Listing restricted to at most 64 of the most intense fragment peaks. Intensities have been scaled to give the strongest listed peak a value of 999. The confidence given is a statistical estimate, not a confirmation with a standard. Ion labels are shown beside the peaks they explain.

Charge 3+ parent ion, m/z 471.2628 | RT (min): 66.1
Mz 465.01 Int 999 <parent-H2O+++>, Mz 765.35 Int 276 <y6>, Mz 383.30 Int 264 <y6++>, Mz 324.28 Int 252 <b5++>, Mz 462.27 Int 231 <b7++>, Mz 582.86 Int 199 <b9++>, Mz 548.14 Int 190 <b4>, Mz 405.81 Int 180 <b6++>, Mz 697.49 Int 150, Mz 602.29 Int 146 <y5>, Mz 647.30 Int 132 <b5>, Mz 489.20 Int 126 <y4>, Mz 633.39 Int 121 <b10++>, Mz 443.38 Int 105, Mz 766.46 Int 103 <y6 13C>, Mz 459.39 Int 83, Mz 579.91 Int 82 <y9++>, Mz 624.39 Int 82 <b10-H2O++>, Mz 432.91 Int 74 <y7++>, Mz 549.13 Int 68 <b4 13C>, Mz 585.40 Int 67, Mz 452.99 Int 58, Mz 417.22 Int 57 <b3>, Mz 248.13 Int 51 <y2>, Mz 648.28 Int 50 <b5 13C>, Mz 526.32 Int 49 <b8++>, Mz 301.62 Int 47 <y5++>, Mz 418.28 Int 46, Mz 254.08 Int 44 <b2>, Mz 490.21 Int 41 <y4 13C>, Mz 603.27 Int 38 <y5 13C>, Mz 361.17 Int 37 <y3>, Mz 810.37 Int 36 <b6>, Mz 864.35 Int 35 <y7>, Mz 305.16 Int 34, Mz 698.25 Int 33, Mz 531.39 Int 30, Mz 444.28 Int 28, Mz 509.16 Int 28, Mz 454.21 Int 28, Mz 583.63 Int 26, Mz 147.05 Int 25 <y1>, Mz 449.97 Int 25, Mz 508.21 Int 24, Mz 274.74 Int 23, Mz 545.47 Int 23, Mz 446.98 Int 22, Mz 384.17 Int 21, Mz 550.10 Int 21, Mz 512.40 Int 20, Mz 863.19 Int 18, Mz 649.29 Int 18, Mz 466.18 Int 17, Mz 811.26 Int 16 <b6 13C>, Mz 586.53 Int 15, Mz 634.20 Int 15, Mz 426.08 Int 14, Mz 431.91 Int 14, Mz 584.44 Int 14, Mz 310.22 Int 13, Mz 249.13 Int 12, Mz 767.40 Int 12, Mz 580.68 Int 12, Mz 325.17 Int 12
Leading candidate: RPYMVYLQLTK, probability 0.99
Precursor mass error: -2.0 ppm
Matched intensity: 79%
Bonds covered: 9 of 10
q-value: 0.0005
Observed mass: 1410.767 Da
Residues whose order the peaks leave open: R1-P2

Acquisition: Origin (species): Pieris rapae rapae. The sample: health: wild-caught adult male. Proteins were subjected to digestion with trypsin. Run on Orbitrap Fusion Lumos, fragmented with CID. Low-resolution MS/MS; allow 0.5 m/z on fragment masses.